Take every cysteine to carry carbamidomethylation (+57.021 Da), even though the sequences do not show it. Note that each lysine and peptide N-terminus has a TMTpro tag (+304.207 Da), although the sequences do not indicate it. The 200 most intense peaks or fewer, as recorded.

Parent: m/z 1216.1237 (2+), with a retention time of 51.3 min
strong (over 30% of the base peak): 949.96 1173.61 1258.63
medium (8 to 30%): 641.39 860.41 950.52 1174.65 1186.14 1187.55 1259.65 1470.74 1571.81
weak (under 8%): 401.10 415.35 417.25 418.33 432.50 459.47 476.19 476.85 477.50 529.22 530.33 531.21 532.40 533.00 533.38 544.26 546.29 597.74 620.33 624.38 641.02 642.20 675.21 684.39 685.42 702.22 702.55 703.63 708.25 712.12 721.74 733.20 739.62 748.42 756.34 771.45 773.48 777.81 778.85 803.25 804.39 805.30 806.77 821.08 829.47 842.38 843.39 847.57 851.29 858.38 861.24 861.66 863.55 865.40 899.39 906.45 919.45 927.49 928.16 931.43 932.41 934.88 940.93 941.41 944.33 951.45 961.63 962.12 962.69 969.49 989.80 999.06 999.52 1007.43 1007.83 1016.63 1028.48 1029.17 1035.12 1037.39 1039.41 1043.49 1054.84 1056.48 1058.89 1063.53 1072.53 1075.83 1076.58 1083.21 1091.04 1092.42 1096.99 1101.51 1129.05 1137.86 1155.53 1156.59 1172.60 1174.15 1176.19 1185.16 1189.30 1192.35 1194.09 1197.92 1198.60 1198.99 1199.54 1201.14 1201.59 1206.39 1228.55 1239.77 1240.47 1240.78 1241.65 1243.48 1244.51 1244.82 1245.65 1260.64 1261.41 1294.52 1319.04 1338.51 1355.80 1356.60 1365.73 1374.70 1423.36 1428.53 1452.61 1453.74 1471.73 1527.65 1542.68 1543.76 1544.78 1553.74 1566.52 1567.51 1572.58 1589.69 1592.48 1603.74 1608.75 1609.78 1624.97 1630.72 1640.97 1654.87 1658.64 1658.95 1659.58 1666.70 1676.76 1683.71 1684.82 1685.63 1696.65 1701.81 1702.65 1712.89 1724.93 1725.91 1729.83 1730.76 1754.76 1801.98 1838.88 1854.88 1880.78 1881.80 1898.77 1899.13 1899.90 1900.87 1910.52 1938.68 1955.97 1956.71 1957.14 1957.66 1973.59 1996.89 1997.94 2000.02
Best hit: LDSQGRPDAPTESAPETSLR [99%]
Mods: only the fixed ones; Molecular formula: C95[13C]7H168N28[15N]2O38; Monoisotopic mass: 2430.2311 Da; Precursor error: +0.7 ppm; Bonds covered: 10 of 19; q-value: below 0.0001; Protein: TIR domain-containing protein (KY5_1256, A0A291Q477); Residues the ladder does not order: S3-R6, P7-D8, P10-E12, P15-E16, T17-L19
Labelled peaks:
mz,ion
476.19,y_4
533.38,b_2
702.55,y_6
703.63,y_6 13C
773.48,y_7
860.41,y_8
861.24,y_8 13C
940.93,y_18-H2O++
949.96,y_18++
961.63,b_6
1007.43,y_19++
1129.05,b_19++
1155.53,b_8-H2O
1156.59,b_8-NH3
1173.61,b_8
1187.55,y_11
1244.82,b_9
1245.65,b_9 13C
1258.63,y_12
1259.65,y_12 13C
1470.74,y_14
1471.73,y_14 13C
1543.76,a_12
1571.81,b_12
1729.83,b_14
1730.76,b_14 13C
1955.97,b_16

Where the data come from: The sample was obtained from Streptomyces formicae. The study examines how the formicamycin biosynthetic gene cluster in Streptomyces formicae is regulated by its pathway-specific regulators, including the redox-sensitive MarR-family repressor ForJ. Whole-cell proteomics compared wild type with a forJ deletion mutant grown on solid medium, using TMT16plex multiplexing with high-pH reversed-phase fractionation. Sample details: material: whole-cell biomass; medium: SFM agar; time: 5 days growth. Digestion protease: trypsin. The fragmentation method was CID, and the measurements were made on Orbitrap Eclipse. Low-resolution MS/MS; allow 0.5 m/z on fragment masses.